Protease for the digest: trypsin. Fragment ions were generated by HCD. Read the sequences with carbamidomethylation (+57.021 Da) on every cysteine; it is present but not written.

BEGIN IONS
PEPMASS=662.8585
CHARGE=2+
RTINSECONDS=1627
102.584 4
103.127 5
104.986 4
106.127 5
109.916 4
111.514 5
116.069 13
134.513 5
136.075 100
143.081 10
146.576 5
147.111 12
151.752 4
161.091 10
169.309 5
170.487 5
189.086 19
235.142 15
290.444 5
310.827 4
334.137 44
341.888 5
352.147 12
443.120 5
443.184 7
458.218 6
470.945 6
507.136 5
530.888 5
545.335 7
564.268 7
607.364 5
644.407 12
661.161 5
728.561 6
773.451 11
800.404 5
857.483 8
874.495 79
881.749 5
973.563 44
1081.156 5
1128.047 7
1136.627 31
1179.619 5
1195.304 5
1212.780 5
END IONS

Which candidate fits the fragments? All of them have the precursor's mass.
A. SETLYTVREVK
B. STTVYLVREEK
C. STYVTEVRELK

STYVTEVRELK (C).

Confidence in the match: 0.99
Assigned peaks:
136.08,imm Y
147.11,y1
161.09,a2
189.09,b2
334.14,b3-H2O
352.15,b3
545.34,y4
644.41,y5
773.45,y6
874.50,y7
973.56,y8
1136.63,y9